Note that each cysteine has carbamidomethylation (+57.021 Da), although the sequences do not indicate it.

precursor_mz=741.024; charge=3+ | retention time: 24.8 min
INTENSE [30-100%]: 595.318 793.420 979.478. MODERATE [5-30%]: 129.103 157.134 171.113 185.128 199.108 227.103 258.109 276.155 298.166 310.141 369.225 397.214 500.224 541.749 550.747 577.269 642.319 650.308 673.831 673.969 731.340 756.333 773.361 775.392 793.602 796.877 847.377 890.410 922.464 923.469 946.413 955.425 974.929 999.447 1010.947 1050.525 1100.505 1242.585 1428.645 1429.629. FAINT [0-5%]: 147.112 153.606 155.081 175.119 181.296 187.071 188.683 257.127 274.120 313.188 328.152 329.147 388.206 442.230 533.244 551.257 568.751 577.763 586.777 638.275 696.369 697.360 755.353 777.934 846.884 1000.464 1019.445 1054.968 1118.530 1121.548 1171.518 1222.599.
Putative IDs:
1. KEQAGQMPETAAGEPTPEPPR (near certain)
Mods: none
Formula: C93H149N27O34S
Monoisotopic mass: 2220.0481 Da
Matched intensity: 69%
Cleavages seen: 12 of 20
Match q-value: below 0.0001
Species: Mus musculus
Stretches of unproven order: K1-Q6, P8-E9, P17-E18
Assigned peaks:
171.113	PT-CO internal
175.119	y1
187.071	GE internal
199.108	PT internal
227.103	PE internal
257.127	QAG internal
258.109	EQ internal
298.166	y5++
310.141	PET-H2O internal
328.152	PET internal
329.147	EQA internal
369.225	y3
388.206	y7-H2O++
397.214	y7++
500.224	b9++
541.749	b10-H2O++
550.747	b10++
577.269	b11-H2O++
577.763	b11-NH3++
595.318	y5
642.319	b6
650.308	b13++
696.369	y6
755.353	b7-H2O
756.333	b7-NH3
773.361	b7
793.420	y7
922.464	y8
923.469	y8 isotope
979.478	y9
999.447	b9
1050.525	y10
1100.505	b10
1121.548	y11
1171.518	b11
1222.599	y12
1242.585	b12
1428.645	b14

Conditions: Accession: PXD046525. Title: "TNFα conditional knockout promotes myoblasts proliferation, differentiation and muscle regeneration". The sample was sourced from Mus musculus. The sample: material: primary myoblasts; genotype: floxed control (Tnf flox); time: 2 days differentiation; extract: nuclear protein fraction. For digestion, trypsin was used. The spectra come from Orbitrap Exploris 480, and fragmentation was by HCD.